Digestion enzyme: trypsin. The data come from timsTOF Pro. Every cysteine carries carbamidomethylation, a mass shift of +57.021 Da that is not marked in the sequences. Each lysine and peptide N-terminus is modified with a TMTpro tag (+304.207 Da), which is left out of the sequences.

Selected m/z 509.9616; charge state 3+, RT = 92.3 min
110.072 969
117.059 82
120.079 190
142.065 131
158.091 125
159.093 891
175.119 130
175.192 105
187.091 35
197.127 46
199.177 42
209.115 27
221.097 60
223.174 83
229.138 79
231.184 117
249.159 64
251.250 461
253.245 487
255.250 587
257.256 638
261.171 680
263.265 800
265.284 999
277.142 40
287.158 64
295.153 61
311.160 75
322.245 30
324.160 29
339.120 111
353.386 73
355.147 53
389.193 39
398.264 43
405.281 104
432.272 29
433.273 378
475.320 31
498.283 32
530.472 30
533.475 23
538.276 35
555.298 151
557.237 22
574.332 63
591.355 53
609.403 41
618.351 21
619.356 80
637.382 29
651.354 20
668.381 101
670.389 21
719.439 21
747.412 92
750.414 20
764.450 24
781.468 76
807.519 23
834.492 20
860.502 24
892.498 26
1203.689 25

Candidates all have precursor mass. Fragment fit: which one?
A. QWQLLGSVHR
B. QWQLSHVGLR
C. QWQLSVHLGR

Answer: A
The number of matched b and y ions is 9 for A, 7 for B and 7 for C.

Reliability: 99%
Peak identities: 110.072: immonium H | 158.091: y1-NH3 | 159.093: immonium W | 175.119: y1 | 295.153: y2-NH3 | 405.281: a1 | 433.273: b1 | 498.283: y4 | 538.276: y5-NH3 | 555.298: y5 | 591.355: a2 | 619.356: b2 | 651.354: y6-NH3 | 668.381: y6 | 747.412: b3 | 764.450: y7-NH3 | 781.468: y7 | 860.502: b4 | 892.498: y8-NH3